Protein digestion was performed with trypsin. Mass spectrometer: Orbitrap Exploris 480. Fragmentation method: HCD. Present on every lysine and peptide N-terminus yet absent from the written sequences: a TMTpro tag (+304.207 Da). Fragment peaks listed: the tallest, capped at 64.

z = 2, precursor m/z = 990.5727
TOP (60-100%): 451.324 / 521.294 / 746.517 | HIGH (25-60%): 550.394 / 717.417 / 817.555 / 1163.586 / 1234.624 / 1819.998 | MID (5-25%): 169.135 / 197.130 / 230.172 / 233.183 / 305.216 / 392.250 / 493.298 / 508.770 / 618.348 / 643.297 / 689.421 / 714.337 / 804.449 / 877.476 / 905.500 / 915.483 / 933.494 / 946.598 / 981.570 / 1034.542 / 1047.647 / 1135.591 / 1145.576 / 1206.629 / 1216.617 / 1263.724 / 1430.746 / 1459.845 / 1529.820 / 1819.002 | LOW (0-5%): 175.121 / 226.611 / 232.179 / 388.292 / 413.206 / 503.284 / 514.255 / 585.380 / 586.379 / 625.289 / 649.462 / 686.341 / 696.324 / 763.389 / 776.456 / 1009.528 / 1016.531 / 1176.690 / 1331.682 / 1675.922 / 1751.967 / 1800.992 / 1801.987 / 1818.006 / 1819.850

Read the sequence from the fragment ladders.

The precursor sits at m/z 990.5727 with charge 2+, so the neutral mass is 1979.131 Da.

The y ladder begins at 19.018 (water plus a proton) and is read from the C-terminus:
y1 451.324: +432.306 = K(+304.21)
y2 550.394: +99.070 = V
y3 649.462: +99.068 = V
y4 746.517: +97.055 = P
y5 817.555: +71.038 = A
y6 946.598: +129.043 = E
y7 1047.647: +101.049 = T
y8 1176.690: +129.043 = E
y9 1263.724: +87.034 = S
y11 1459.845: +196.121 = a gap that may be P + V (this step gives no order)
The gap from the last y ion to the whole peptide (MH+) is 520.29, which corresponds to a gap that may be C + L/I, or D + T, or E + S, after taking off the terminal +304.21 (this step gives no order)

b fragments, read from the N-terminus, starting with one proton (1.007):
b1 392.250: +391.243 = S with the terminal +304.21
b2 521.294: +129.044 = E
b3 618.348: +97.054 = P
b4 717.417: +99.069 = V
b5 804.449: +87.032 = S
b6 933.494: +129.045 = E
b7 1034.542: +101.048 = T
b8 1163.586: +129.044 = E
b9 1234.624: +71.038 = A
b10 1331.682: +97.058 = P
b11 1430.746: +99.064 = V
b12 1529.820: +99.074 = V
Step from the final b ion to the whole peptide (MH+ - H2O): 432.31 = K(+304.21)

Peptide matched to the spectrum: SEPVSETEAPVVK, computed mass 1979.107 Da.

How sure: 0.99
Peak identities: y4 (746.517), y1 (451.324), b2 (521.294), b9 (1234.624), b8 (1163.586), y2 (550.394), y5 (817.555), b4 (717.417), b1 (392.250), a2 (493.298), b6 (933.494), a4 (689.421), b7 (1034.542), tag ion (305.216), y7 (1047.647), b5 (804.449), y9 (1263.724), y11 (1459.845), b11 (1430.746), a9 (1206.629), y6 (946.598), b3 (618.348), b12 (1529.820), b8-H2O (1145.576), precursor-H2O(2+) (981.570), b9-H2O (1216.617), int PV-CO (169.135), int PV (197.130), b6-H2O (915.483), int PVSETE (643.297), a8 (1135.591), a6 (905.500), y8 (1176.690), b10 (1331.682), int EPVS (413.206), b7-H2O (1016.531), a5 (776.456), b2-H2O (503.284), y3 (649.462), int PVSET (514.255)